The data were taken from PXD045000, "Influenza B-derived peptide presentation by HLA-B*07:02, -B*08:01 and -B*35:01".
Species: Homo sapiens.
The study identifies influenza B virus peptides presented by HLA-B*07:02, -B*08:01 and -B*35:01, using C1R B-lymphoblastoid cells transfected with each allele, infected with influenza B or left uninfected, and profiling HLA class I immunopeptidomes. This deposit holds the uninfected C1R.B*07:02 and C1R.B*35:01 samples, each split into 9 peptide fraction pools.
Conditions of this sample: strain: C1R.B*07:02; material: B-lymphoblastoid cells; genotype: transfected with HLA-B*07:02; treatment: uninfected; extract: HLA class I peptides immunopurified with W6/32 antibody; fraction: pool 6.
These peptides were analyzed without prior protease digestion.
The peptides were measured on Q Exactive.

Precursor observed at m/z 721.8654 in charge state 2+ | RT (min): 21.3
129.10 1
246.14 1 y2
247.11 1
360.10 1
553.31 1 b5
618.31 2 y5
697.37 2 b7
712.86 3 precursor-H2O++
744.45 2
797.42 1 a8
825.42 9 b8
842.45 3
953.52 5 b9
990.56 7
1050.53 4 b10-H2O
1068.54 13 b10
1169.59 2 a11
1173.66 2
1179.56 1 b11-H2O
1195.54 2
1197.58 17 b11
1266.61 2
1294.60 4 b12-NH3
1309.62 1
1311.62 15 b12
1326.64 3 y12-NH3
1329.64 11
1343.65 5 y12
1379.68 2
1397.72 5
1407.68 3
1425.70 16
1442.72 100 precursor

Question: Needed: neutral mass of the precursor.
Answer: It is 1441.716 Da, since (m/z − 1.00728) × 2 gives that value.

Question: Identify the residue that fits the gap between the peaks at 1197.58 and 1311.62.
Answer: The gap comes to 114.04. The residue that fits is asparagine (N), residue mass 114.04.

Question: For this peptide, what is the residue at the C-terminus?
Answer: Leucine or isoleucine, i.e. L/I.

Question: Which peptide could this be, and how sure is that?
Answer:
1. VPREAGSQKDENL [high, 99%]

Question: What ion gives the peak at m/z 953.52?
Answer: m/z 953.52 is due to b9, that is, the first 9 residues (VPREAGSQK), charge 1+.

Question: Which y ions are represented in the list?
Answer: y2, y5 and y12.

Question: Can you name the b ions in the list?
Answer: b5, b7, b8, b9, b10, b11 and b12.